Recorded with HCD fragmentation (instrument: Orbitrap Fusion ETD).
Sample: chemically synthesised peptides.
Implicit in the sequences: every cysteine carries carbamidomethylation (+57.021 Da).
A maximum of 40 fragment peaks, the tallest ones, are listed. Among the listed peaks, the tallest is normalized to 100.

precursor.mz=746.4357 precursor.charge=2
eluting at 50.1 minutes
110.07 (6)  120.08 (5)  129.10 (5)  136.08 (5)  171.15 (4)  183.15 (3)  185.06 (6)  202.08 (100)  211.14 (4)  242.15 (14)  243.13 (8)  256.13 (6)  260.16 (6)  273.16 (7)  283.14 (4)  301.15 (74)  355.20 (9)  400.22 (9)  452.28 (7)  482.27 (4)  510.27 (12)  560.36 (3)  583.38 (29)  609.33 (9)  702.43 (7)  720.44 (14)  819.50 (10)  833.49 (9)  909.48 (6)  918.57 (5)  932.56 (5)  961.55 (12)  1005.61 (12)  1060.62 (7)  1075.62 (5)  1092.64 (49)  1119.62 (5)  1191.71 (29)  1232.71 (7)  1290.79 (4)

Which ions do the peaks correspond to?
202.08 b2, 301.15 b3, 1092.64 y10, 1191.71 y11, 583.38 y5, 720.44 y6, 242.15 y2-H2O, 1005.61 y9, 819.50 y7, 400.22 b4, 243.13 y2-NH3, 1232.71 b12, 273.16 a3, 452.28 int. PLLQ, 260.16 y2, 185.06 b2-NH3, 110.07 immonium H, 909.48 b9, 918.57 y8, 1119.62 b11, 1075.62 y10-NH3, 283.14 b3-H2O, 211.14 int. PL, 1290.79 y12, 183.15 int. PL-CO

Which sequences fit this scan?
SNVVSSVVHPLLQL
Match confidence: probable, 90%